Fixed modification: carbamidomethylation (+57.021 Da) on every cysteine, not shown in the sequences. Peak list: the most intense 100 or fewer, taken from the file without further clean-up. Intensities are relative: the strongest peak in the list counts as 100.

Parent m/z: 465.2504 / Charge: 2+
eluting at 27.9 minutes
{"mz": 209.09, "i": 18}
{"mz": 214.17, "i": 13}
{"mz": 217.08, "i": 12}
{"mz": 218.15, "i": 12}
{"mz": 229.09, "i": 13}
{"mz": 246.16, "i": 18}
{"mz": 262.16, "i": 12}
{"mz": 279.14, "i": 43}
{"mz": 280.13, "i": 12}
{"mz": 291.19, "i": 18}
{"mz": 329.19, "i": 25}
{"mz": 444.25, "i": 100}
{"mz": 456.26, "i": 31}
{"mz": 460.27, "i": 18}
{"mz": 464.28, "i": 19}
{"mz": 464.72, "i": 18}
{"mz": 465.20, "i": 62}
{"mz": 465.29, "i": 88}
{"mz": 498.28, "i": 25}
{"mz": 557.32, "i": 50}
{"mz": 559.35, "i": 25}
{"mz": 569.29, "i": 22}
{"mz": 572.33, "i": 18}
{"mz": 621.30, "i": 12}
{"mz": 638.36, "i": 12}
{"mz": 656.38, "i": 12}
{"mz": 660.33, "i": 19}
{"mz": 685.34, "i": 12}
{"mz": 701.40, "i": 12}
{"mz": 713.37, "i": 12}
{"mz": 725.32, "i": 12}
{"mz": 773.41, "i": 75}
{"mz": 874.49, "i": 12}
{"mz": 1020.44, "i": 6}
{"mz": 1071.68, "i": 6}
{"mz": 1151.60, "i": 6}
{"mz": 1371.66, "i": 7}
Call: GVSEIPEAK
Assignment confidence: very likely, 95%
Next best: none in contention
PTMs: none
Molecular formula: C40H68N10O15
Share of listed intensity explained: 27%
Bond coverage: 4 of 8
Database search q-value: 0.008
Precursor neutral mass: 928.486 Da
Residues whose order the peaks leave open: G1-V2, S3-E4, P6-E7, A8-K9
Fragment annotation: 218.15: y2, 444.25: y4, 557.32: y5, 773.41: y7

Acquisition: Taxonomy: Oncorhynchus mykiss. Recorded for this sample: material: posterior intestinal mucosa; treatment: Yersinia ruckeri biotype 1 (CSF007-82) bath exposure; time: 3 days post exposure; extract: FASP tryptic digest. Proteins were cut into peptides with trypsin. Acquisition instrument: TripleTOF 5600.